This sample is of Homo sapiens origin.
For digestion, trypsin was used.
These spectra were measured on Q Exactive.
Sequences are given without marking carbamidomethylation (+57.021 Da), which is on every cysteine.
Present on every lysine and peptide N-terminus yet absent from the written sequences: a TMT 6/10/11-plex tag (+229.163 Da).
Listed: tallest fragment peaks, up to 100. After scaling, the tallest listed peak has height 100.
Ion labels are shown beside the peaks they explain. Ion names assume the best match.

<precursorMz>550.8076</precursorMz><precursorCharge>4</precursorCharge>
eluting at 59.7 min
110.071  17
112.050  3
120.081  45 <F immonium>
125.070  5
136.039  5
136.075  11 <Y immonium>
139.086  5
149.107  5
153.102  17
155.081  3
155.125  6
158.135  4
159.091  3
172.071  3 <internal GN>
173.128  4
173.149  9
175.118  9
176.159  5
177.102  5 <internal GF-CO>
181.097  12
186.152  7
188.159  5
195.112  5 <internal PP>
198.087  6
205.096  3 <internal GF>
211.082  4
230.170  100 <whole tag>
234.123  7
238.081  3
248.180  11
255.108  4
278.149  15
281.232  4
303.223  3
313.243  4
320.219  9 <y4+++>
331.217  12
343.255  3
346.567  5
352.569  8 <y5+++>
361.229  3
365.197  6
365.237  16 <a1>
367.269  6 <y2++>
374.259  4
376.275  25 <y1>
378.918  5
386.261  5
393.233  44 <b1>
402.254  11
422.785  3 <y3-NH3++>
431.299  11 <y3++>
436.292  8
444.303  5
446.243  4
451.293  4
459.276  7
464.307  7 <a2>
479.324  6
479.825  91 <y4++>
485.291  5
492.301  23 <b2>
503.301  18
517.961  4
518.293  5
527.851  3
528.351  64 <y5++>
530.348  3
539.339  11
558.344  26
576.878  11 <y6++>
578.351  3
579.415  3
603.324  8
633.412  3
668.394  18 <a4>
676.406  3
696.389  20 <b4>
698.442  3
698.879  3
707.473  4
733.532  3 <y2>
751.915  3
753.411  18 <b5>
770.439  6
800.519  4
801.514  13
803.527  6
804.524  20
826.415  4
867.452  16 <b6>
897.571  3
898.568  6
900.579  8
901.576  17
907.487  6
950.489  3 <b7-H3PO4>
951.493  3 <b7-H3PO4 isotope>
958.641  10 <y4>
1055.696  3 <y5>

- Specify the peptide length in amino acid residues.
  The peptide is 13 residues long.

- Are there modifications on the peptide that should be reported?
  Yes, modified as follows: phosphorylation on T7.

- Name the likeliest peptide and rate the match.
  YVGFGNT(ph)PPPQKK
Confidence: 0.99

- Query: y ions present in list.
  y1, y2, y3, y4, y5 and y6.

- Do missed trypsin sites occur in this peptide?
  1 (after K12).

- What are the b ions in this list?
  b1, b2, b4, b5 and b6.

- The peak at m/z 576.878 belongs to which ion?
  m/z 576.878 = y6++; the last 6 residues (PPPQKK), charge 2+.